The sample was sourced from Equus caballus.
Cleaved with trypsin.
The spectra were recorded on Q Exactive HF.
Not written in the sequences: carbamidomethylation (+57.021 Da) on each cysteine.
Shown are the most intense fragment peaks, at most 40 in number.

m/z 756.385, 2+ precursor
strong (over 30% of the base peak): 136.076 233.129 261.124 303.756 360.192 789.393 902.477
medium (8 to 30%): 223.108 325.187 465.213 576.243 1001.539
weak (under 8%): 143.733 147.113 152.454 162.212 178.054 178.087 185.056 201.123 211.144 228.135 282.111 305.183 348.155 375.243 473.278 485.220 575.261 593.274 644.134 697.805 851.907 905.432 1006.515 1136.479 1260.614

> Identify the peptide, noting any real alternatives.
{"YSPYVLPVQCTGK": "98%"}

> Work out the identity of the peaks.
mz,ion
147.113,y(1)
305.183,y(3)
465.213,y(4)
593.274,y(5)
789.393,y(7)
902.477,y(8)
1001.539,y(9)
348.155,b(3)
575.261,y(5)-H2O
576.243,y(5)-NH3
223.108,a(2)
211.144,int. LP
228.135,int. VQ
233.129,int. PY-CO
261.124,int. PY
325.187,int. PVQ
360.192,int. PYV
473.278,int. PYVL
485.220,int. PVQC
136.076,Y immonium

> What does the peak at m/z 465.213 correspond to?
m/z 465.213: y(4), the last 4 residues (CTGK), charge 1+.